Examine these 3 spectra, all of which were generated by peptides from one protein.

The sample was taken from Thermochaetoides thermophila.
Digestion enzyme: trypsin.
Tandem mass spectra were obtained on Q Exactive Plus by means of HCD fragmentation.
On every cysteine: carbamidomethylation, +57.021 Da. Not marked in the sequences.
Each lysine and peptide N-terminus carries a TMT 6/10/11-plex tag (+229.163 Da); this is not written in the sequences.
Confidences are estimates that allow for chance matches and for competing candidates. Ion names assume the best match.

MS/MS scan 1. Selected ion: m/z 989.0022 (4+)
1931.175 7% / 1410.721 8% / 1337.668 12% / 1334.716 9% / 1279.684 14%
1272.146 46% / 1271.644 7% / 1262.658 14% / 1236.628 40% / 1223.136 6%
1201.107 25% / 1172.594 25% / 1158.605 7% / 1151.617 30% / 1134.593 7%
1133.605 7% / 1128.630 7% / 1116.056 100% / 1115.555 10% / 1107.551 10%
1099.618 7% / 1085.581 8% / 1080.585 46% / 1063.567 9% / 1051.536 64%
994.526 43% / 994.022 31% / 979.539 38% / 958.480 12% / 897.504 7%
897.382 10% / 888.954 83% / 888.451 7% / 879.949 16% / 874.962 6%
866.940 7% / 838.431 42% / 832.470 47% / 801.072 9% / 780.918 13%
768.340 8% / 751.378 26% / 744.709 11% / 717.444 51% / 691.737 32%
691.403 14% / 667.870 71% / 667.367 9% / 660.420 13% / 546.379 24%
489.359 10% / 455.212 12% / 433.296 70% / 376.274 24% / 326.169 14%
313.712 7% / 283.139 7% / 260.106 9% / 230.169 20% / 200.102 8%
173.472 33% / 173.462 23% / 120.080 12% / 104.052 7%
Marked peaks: 104.052 Imm-M; 120.080 Imm-F; 200.102 int. QA; 230.169 tag ion; 260.106 int. MQ; 326.169 int. PLD; 376.274 y1; 433.296 y2; 455.212 int. PLDE; 546.379 y3; 660.420 y4; 667.870 b8 2+; 717.444 y5; 751.378 b5; 780.918 b10 2+; 832.470 y6; 838.431 b11 2+; 879.949 b12-H2O 2+; 888.954 b12 2+; 979.539 y7; 994.022 b14 2+; 994.526 b14 2+ isotope; 1051.536 b15 2+; 1063.567 y8-NH3; 1080.585 y8; 1107.551 b16-NH3 2+; 1116.056 b16 2+; 1133.605 y9-H2O; 1134.593 y9-NH3; 1151.617 y9; 1172.594 b17 2+; 1201.107 b18 2+; 1236.628 b19 2+; 1262.658 y10-NH3; 1272.146 b20 2+; 1279.684 y10; 1337.668 b21 2+; 1410.721 y11
Top candidate: EFGSTPEKPEDTPLDELGAAMQATFDGNLGK
Confidence in the match: 98%
Other contenders: n/a

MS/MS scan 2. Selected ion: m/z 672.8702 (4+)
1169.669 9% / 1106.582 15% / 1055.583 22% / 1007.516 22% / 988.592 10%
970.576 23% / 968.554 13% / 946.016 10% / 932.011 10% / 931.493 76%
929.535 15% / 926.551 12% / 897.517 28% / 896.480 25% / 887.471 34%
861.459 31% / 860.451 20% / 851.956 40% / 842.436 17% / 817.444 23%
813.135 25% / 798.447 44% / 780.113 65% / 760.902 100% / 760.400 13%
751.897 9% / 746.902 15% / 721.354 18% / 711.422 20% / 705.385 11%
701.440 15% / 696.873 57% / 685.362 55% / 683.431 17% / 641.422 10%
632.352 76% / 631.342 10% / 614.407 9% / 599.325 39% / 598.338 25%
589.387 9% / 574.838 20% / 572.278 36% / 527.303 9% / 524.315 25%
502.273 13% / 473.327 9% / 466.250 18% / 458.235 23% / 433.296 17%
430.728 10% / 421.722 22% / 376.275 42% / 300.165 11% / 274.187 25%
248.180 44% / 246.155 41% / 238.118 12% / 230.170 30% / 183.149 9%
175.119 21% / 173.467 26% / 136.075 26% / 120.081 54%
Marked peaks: 136.075 Imm-Y; 175.119 y1; 230.170 tag ion; 246.155 y2; 458.235 y4; 524.315 b5 2+; 572.278 y5; 574.838 b6 2+; 632.352 b7 2+; 685.362 y6; 696.873 b8 2+; 751.897 b9-H2O 2+; 760.902 b9 2+; 798.447 y7; 817.444 b10 2+; 851.956 b11-H2O 2+; 887.471 b12-H2O 2+; 896.480 b12 2+; 897.517 y8; 946.016 b13 2+; 968.554 y9; 1055.583 y10
Top candidate: EKAPYTDEQLSAVLLNPDAR
Confidence in the match: 98%
Other contenders: n/a

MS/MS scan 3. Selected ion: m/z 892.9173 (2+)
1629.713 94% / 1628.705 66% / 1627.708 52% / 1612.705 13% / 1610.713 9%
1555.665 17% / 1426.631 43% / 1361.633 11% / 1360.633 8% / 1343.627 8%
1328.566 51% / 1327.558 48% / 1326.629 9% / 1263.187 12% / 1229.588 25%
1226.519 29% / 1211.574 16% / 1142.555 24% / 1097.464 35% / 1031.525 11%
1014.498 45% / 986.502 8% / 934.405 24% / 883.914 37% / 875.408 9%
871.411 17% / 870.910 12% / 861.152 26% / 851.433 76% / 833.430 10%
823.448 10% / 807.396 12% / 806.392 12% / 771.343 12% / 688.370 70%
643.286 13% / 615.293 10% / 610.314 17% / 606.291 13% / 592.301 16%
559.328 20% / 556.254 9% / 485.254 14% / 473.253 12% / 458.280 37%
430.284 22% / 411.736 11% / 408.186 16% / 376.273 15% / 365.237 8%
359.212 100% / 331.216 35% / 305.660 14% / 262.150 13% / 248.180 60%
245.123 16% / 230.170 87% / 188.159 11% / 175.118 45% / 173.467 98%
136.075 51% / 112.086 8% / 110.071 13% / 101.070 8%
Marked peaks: 101.070 Imm-Q; 112.086 Imm-R-NH3; 136.075 Imm-Y; 175.118 y1; 230.170 tag ion; 245.123 y2-NH3; 262.150 y2; 331.216 a1; 359.212 b1; 408.186 y3-NH3; 430.284 a2; 458.280 b2; 556.254 y4; 559.328 b3; 643.286 y5; 688.370 b4; 771.343 y6; 833.430 b5-H2O; 851.433 b5; 883.914 parent-H2O 2+; 934.405 y7; 986.502 a6; 1014.498 b6; 1097.464 y8; 1142.555 b7; 1211.574 b8-H2O; 1226.519 y9; 1229.588 b8; 1327.558 y10; 1328.566 y10 isotope; 1360.633 b9; 1361.633 b9 isotope; 1426.631 y11; 1610.713 b11
Top candidate: EVTEYYQSMYSR
Confidence in the match: 99%
Other contenders: n/a

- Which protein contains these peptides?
  Fatty acid synthase subunit alpha (CTHT_0037740, G0S866, Chaetomium thermophilum).